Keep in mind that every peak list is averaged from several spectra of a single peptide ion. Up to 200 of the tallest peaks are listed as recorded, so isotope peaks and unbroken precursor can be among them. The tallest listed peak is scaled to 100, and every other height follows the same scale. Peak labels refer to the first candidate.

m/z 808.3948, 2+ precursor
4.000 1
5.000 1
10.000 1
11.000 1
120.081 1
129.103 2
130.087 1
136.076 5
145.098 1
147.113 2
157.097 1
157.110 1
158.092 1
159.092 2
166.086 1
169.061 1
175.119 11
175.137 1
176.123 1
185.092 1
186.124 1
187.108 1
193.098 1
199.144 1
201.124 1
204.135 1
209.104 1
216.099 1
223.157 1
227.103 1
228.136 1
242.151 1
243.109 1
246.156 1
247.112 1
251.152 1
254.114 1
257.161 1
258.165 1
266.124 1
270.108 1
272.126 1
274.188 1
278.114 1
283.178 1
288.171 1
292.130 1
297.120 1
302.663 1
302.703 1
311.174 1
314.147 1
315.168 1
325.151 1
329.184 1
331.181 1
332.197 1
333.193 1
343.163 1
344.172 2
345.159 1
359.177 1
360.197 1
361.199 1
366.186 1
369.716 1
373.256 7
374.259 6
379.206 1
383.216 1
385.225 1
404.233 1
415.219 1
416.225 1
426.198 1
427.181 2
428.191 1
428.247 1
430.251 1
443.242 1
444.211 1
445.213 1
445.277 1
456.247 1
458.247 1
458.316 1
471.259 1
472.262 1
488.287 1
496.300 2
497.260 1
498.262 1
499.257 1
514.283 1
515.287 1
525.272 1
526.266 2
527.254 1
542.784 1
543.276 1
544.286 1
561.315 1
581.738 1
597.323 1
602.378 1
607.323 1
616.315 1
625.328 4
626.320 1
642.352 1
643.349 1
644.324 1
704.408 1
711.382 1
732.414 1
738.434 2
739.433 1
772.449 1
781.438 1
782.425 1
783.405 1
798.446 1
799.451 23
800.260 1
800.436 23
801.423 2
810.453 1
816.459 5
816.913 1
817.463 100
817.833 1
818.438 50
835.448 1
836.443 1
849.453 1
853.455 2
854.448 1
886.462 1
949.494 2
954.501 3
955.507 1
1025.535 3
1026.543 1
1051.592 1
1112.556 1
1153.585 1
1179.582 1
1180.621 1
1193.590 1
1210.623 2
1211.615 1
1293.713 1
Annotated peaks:
* 175.119 = y1 +R
* 246.156 = y2 +A
* 383.216 = y3 +H
* 496.300 = y4 +I
* 738.434 = y6 +IE
* 853.455 = y7 +D
* 954.501 = y8 +T
* 1025.535 = y9 +A
* 1210.623 = y11 +GQ
* 278.114 = b3 +GGY
* 157.110 = y1-H2O
* 158.092 = y1-NH3
* 366.186 = y3-NH3
* 835.448 = y7-H2O
* 1193.590 = y11-NH3
* 136.076 = Y immonium
* 176.123 = y1 isotope
* 739.433 = y6 isotope
* 836.443 = y7-H2O isotope
* 854.448 = y7 isotope
* 955.507 = y8 isotope
* 1026.543 = y9 isotope
* 1211.615 = y11 isotope
Best hit: GGYQGQATDIEIHAR
Confidence: 90%
PTMs: none
Explained intensity: 12%
Bond coverage: 10 of 14
From protein: ATP-dependent Clp protease proteolytic subunit (clpP, P0A6G7)
Order not shown by the fragments: G1-Y3, G5-Q6, I10-E11

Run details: The sample analysed here came from Escherichia coli. Fragmentation mode: HCD.